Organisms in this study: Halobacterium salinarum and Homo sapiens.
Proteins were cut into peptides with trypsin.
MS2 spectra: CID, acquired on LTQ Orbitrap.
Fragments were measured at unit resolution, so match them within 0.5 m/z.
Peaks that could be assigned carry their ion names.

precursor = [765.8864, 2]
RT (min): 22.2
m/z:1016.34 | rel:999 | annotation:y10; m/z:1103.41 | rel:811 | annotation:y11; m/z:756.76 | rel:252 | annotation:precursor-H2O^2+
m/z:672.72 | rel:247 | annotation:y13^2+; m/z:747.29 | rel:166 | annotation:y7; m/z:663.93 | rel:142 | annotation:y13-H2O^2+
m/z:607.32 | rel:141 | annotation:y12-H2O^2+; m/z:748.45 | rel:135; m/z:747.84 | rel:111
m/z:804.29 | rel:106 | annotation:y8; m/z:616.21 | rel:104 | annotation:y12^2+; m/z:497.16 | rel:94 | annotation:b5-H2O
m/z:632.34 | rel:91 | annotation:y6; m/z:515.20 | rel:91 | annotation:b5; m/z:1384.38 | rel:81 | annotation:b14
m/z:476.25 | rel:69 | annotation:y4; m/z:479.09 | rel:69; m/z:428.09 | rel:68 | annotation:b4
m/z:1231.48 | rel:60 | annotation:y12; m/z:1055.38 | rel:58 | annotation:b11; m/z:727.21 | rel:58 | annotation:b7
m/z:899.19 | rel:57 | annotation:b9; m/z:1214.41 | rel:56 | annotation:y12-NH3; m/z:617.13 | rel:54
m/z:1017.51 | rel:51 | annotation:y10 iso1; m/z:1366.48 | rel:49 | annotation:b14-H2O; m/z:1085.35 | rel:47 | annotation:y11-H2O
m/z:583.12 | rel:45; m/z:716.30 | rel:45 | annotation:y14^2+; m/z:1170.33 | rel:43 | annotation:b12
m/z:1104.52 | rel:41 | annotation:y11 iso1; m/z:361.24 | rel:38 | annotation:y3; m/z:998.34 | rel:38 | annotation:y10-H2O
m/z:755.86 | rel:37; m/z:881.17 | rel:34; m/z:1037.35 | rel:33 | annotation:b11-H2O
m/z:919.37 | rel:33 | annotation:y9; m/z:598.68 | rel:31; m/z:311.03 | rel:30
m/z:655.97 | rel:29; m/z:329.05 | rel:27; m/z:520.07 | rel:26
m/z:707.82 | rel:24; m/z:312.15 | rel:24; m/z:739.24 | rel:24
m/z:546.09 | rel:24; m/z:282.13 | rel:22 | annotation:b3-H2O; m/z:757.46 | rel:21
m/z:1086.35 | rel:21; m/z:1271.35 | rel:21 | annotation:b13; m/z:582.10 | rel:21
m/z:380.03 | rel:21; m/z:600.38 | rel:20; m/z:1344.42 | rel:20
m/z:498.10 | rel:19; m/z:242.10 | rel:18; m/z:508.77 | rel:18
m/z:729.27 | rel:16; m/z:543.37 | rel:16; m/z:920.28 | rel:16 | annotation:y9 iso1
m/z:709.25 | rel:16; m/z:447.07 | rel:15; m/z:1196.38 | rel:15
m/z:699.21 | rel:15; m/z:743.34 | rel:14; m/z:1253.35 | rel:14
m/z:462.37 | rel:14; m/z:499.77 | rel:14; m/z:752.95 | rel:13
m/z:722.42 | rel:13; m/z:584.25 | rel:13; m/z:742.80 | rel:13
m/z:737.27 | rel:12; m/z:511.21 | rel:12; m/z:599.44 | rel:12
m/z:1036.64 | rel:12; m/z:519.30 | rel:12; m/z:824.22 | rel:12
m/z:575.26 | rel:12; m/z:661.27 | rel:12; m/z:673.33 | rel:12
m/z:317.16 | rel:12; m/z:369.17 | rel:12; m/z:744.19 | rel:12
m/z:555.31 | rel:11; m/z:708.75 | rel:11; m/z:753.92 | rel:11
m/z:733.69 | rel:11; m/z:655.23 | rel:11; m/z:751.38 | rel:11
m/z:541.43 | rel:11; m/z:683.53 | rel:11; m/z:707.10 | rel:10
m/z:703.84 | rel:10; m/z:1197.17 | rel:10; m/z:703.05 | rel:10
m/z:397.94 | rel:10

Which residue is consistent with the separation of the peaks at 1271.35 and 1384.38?
They sit 113.03 apart, and that matches leucine or isoleucine (L/I) (residue mass 113.08).

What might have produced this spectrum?
VSLQSPDGDGVDTIK
Chance of being right: 99%
Lower-ranked matches: none close

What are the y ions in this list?
y3, y4, y6, y7, y8, y9, y10, y11, y12, y13 and y14.

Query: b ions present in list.
b4, b5, b7, b9, b11, b12, b13 and b14.

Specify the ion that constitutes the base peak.
m/z: 1016.34 | Ion: y10 | Description: the last 10 residues (PDGDGVDTIK), charge 1+

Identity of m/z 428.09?
You are looking at b4 at m/z 428.09, which corresponds to the first 4 residues (VSLQ), charge 1+.